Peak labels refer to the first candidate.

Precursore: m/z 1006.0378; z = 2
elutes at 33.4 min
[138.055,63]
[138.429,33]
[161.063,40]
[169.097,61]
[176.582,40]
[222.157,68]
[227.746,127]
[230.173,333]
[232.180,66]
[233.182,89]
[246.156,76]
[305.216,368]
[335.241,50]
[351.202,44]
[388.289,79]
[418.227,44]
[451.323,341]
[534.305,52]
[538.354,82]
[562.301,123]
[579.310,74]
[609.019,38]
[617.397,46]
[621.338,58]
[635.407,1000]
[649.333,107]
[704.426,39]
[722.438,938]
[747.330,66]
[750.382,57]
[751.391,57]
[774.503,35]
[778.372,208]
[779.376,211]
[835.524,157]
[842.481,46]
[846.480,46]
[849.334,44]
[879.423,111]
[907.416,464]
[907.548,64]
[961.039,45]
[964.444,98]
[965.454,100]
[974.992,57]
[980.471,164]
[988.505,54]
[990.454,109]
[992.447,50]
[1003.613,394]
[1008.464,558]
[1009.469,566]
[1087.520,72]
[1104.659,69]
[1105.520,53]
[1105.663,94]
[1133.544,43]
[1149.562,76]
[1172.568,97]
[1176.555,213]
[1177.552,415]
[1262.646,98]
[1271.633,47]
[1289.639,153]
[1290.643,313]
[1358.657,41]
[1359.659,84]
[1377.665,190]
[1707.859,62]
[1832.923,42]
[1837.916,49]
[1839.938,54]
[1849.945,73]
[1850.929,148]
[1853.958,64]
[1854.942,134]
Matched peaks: PA internal = 169.097, whole tag = 305.216, y1 = 451.323, a2 = 534.305, y2 = 538.354, b2 = 562.301, y3-H2O = 617.397, a3 = 621.338, y3 = 635.407, b3 = 649.333, y4-H2O = 704.426, y4 = 722.438, a4 = 750.382, b4 = 778.372, b4 isotope = 779.376, y5 = 835.524, a5 = 879.423, b5 = 907.416, a6 = 980.471, b6-H2O = 990.454, y7 = 1003.613, b6 = 1008.464, b6 isotope = 1009.469, y8 = 1104.659, b7 = 1105.520, y8 isotope = 1105.663, b8 = 1176.555, b9-H2O = 1271.633, b9 = 1289.639, b10-H2O = 1358.657
Match: (tmtpro)-PC(cam)SEETPAISPSK(tmtpro) - 0.99
Mods: a TMTpro tag on the N-terminus, carbamidomethylation on C2 and a TMTpro tag on K13
Chemical formula: C74[13C]14H145N17[15N]4O29S
Theoretical neutral mass: 2010.0589 Da
Explained intensity: 63%
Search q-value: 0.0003
Protein: Isoform 2 of Deoxyuridine 5'-triphosphate nucleotidohydrolase, mitochondrial (DUT, P33316-2)
Protein positions: 2-14
Protein's organism: Homo sapiens
Observed mass: 2010.061 Da
Order taken from the database: P1-C2

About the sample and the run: The sample was obtained from Homo sapiens. The sample: material: cells. Digest: trypsin. Fragmentation was carried out by HCD.